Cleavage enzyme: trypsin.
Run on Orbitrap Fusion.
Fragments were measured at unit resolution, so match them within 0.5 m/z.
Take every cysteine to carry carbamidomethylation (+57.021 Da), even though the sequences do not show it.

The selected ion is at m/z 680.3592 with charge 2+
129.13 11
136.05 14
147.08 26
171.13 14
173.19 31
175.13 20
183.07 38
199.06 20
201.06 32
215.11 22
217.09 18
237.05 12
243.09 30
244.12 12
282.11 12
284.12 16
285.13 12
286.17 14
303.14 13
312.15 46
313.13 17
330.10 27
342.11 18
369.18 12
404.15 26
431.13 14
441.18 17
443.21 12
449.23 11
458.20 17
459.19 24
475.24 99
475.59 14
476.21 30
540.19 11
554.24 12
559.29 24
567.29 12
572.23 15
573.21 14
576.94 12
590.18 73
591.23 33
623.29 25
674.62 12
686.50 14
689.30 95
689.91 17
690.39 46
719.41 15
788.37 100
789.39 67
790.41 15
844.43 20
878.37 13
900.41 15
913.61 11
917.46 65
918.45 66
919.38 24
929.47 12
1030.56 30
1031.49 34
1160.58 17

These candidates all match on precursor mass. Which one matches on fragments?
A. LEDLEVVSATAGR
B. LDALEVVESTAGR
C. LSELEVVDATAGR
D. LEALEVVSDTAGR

Pick C, LSELEVVDATAGR.

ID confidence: 0.99
Peaks accounted for:
173.19: a2
175.13: y1
183.07: b2-H2O
201.06: b2
215.11: y2-NH3
303.14: y3
312.15: b3-H2O
330.10: b3
404.15: y4
443.21: b4
458.20: y5-NH3
459.19: y9 2+
475.24: y5
554.24: b5-H2O
572.23: b5
590.18: y6
591.23: y6 iso1
689.30: y7
788.37: y8
900.41: y9-NH3
917.46: y9
1030.56: y10